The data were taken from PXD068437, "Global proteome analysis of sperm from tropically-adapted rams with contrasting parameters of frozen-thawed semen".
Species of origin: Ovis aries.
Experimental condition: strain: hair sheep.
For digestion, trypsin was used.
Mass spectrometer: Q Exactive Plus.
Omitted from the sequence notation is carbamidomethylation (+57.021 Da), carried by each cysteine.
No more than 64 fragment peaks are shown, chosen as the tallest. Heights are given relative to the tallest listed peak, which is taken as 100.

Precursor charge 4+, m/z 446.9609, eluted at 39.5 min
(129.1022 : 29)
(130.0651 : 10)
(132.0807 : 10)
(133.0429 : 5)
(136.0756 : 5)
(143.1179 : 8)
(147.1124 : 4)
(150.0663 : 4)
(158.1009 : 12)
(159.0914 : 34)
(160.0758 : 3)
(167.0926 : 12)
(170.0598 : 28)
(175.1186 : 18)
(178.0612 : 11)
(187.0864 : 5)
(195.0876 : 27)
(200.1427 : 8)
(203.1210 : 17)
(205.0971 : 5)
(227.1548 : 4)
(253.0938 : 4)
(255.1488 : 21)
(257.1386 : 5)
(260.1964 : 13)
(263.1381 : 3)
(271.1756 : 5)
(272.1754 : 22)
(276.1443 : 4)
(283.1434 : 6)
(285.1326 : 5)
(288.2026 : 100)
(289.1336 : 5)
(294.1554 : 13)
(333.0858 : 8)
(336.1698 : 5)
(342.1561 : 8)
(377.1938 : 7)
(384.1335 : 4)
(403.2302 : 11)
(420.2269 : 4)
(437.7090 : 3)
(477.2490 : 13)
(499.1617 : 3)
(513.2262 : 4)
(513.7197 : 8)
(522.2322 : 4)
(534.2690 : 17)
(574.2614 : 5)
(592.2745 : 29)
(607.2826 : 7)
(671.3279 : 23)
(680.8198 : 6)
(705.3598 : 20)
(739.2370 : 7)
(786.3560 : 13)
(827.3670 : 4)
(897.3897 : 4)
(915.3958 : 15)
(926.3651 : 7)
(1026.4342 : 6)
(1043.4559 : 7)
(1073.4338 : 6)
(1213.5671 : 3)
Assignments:
y1 +R: 175.1186
y2 +L: 288.2026
y3 +D: 403.2302
y4 +M: 534.2690
y5 +H: 671.3279
y5++: 336.1698
y6 +D: 786.3560
y7 +E: 915.3958
y8 +Q: 1043.4559
y8++: 522.2322
y10 +GL: 1213.5671
y10++: 607.2826
y11++ +F: 680.8198
y2-NH3: 271.1756
y7-H2O: 897.3897
y8-NH3: 1026.4342
y8-H2O++: 513.2262
y8-NH3++: 513.7197
a2: 203.1210
int VGH: 294.1554
int GHF: 342.1561
int DHM: 384.1335
int DHMD: 499.1617
Shortlist: {"MVGHFGLQEDHMDLR": "very high"}
Mods: none
Chemical formula: C76H117N23O23S2
Share of listed intensity explained: 42%
Backbone bonds with an ion: 10 of 14
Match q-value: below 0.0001
Species: Ovis aries
Order taken from the database: M1-H4, G6-L7